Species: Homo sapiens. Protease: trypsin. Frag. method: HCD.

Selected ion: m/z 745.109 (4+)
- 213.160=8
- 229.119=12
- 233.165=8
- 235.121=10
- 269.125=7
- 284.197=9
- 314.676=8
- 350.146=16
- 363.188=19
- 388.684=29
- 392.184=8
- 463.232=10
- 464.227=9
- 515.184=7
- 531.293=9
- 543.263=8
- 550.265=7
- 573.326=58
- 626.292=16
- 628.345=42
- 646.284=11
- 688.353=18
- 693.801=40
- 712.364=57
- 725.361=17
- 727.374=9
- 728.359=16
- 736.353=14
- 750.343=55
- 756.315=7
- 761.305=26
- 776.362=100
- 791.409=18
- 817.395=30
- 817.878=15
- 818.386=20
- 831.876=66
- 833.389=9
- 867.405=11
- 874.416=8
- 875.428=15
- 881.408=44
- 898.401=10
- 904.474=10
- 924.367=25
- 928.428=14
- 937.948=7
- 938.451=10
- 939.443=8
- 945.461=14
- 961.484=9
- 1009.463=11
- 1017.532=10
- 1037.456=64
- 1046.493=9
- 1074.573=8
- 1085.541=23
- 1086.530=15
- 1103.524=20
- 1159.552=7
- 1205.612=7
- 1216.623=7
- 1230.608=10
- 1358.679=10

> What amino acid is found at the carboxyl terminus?
K, that is, lysine.

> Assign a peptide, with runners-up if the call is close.
#1 TRDDSADYIPHDIYVIGTQEDPLSEK (99%)

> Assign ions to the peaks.
213.160 -> int(VI) | 229.119 -> int(DI) | 235.121 -> int(PH) | 350.146 -> int(PHD) | 363.188 -> y3 | 392.184 -> int(DYI) | 463.232 -> int(IPHD) | 464.227 -> y8-H2O(2+) | 543.263 -> y10-H2O(2+) | 573.326 -> y5 | 626.292 -> int(PHDIY) | 646.284 -> b6 | 688.353 -> y6 | 693.801 -> b12(2+) | 725.361 -> int(PHDIYV) | 750.343 -> b13(2+) | 761.305 -> b7 | 817.395 -> y7 | 831.876 -> b14(2+) | 881.408 -> b15(2+) | 924.367 -> b8 | 928.428 -> y8-NH3 | 937.948 -> b16(2+) | 938.451 -> b16(2+) 13C | 945.461 -> y8 | 1009.463 -> a9 | 1037.456 -> b9 | 1046.493 -> y9 | 1103.524 -> y10

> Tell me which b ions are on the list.
b6, b7, b8, b9, b12, b13, b14, b15 and b16.